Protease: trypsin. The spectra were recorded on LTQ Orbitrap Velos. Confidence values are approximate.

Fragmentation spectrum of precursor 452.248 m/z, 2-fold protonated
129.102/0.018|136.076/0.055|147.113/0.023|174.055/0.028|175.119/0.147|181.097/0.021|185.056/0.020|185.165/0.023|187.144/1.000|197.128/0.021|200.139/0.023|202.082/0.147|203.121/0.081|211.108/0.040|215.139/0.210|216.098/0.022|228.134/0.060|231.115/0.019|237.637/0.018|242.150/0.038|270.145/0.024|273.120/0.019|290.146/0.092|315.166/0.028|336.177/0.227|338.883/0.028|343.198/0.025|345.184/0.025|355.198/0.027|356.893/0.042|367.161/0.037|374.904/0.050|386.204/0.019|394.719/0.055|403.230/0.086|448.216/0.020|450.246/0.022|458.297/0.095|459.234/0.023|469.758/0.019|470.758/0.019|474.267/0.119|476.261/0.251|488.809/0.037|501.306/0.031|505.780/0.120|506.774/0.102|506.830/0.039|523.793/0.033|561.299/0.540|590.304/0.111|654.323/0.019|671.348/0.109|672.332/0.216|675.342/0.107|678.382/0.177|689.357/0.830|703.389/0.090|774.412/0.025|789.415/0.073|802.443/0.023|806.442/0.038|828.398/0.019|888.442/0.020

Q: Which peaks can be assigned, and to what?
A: y1 175.119; a2 187.144; b2-H2O 197.128; b2 215.139; int QS 216.098; y4^2+ 237.637; int LQ 242.150; y2-NH3 273.120; y2 290.146; y6-H2O^2+ 336.177; b3 343.198; y6^2+ 345.184; y3-NH3 386.204; y3 403.230; y4 474.267; y5 561.299; y6-H2O 671.348; y6-NH3 672.332; y6 689.357; y7 802.443

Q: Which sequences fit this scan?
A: TLQSALDR, very high

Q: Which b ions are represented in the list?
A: b2 and b3.

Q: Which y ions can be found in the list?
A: y1, y2, y3, y4, y5, y6 and y7.

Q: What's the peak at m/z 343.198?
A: The peak at m/z 343.198 belongs to b3, i.e. the first 3 residues (TLQ), charge 1+.